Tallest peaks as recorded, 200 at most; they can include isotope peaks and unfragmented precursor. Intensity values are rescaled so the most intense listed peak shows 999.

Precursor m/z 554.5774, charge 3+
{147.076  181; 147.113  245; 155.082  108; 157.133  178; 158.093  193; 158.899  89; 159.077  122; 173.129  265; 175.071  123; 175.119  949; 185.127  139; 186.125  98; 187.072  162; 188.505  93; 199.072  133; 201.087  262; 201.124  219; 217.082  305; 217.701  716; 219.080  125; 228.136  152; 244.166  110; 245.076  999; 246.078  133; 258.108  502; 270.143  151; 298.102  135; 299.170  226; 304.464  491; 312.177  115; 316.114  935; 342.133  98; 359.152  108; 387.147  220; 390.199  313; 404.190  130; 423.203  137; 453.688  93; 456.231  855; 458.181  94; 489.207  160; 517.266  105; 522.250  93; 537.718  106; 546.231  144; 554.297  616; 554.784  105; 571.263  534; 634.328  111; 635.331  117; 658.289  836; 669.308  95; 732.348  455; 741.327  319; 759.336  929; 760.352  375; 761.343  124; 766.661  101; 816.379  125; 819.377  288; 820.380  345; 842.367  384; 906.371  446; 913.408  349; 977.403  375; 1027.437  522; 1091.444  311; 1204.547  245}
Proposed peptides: {"AADEALNAM(ox)TSN(deam)GSHR": "98%"}
Precursor mass error: -0.4 ppm
Share of listed intensity explained: 63%
Precursor neutral mass: 1660.710 Da
Peak assignments: y1 175.12 | y2 312.18 | y4 456.23 | y6 658.29 | y7 759.34 | y8 906.37 | y8^2 453.69 | y9 977.40 | y9^2 489.21 | y10 1091.44 | y10^2 546.23 | y11 1204.55 | b3 258.11 | b4 387.15 | b5 458.18 | b6 571.26 | y1-17 158.09 | y7-18 741.33 | y8-64 842.37 | y9-64 913.41 | y10-17^2 537.72 | a4 359.15 | int AL-28 157.13 | int AD-28 159.08 | int AL 185.13 | int AD 187.07 | int EA 201.09 | int DE-28 217.08 | int AM(ox) 219.08 | int LN 228.14 | int DE 245.08 | int ADE-18 298.10 | int ALN 299.17 | int ADE 316.11 | int DE isotope 246.08

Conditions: Species of origin: Homo sapiens. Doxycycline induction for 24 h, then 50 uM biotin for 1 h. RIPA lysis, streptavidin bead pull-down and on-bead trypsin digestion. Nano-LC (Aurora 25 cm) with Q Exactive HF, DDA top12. Sample conditions: material: cells; extract: streptavidin pull-down of biotinylated proteins. The proteins were cleaved with trypsin. Instrument: Q Exactive HF. Fragments with a clear isotope pattern were recalculated as singly charged ions.